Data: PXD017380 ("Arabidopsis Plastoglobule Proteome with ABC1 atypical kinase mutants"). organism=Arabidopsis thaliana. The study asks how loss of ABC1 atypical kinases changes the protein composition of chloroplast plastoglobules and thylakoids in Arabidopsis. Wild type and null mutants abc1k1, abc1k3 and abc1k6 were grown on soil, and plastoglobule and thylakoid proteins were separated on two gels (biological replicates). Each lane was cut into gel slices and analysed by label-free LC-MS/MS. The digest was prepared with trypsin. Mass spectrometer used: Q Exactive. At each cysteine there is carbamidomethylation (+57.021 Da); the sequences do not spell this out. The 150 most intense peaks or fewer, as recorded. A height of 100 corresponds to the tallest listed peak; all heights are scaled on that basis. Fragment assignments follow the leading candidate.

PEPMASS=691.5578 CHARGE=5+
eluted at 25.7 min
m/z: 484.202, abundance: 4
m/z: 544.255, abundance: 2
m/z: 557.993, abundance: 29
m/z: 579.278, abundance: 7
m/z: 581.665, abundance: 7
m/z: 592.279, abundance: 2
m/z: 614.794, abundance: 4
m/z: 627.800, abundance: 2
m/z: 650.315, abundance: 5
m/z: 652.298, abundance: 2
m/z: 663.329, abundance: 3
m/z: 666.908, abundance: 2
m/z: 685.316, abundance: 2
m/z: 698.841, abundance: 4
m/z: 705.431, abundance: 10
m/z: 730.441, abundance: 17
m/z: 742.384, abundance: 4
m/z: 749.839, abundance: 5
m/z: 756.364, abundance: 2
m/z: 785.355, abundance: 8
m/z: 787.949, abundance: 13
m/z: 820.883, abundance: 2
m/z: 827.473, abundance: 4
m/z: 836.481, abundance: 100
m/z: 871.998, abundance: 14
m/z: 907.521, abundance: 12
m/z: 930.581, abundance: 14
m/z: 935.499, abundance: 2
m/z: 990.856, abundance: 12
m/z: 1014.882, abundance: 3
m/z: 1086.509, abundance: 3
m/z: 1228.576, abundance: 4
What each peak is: [(484.202, "b5"), (557.993, "y17+++"), (581.665, "y18+++"), (652.298, "b7"), (705.431, "y7"), (730.441, "y15++"), (749.839, "b16++"), (785.355, "b17++"), (787.949, "y16++"), (820.883, "b18++"), (827.473, "y17-H2O++"), (836.481, "y17++"), (871.998, "y18++"), (907.521, "y19++"), (930.581, "y9"), (990.856, "y32+++")]
Proposed sequence: AEDPAPASSSSKDSPAAAAAPDGATATKPKPPPIGPK
ID confidence: 90%
PTMs: none | Theoretical neutral mass: 3452.7423 Da | Precursor neutral mass: 3452.753 Da | Cleavage: one end was not made by the enzyme